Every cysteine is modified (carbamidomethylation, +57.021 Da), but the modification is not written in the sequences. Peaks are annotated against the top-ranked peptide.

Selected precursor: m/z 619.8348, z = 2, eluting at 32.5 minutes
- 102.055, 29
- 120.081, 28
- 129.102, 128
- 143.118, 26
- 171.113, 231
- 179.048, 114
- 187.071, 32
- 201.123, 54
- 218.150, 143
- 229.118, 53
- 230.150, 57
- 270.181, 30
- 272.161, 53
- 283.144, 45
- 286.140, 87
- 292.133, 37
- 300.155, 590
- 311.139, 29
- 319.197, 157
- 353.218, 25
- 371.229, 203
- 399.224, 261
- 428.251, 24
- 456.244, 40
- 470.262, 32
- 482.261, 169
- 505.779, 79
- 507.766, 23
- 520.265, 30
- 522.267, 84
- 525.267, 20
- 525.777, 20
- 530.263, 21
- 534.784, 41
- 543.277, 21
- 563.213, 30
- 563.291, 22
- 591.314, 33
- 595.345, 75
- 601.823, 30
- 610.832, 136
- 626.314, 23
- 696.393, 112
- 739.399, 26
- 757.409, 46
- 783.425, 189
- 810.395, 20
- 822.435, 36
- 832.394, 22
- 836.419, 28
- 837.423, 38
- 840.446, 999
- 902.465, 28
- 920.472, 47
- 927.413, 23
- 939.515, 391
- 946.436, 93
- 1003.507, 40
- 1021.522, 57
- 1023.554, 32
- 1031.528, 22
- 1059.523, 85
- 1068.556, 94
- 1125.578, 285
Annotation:
102.055  immonium E
143.118  a2
171.113  b2
187.071  int GE
201.123  y2-NH3
218.150  y2
229.118  int EV
230.150  int TK
272.161  a3
286.140  int GEV
300.155  b3
319.197  y3
371.229  a4
399.224  b4
428.251  a5
456.244  b5
470.262  y9++
482.261  y4
525.267  b6-H2O
525.777  y10-H2O++
534.784  y10++
543.277  b6
563.291  y11++
595.345  y5
610.832  prec-H2O++
626.314  b7-H2O
696.393  y6
739.399  b8-H2O
757.409  b8
783.425  y7
822.435  y8-H2O
840.446  y8
902.465  b9-H2O
920.472  b9
939.515  y9
1003.507  b10-H2O
1021.522  b10
1068.556  y10
1125.578  y11
Candidate: LGEVGSTLYTKA
Chance of being right: 0.99
Mods: none
Share of listed intensity explained: 81%
Measured neutral mass: 1237.655 Da

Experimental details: Experimental condition: run type: standard. Precursors were fragmented using HCD. Sample: chemically synthesised peptides.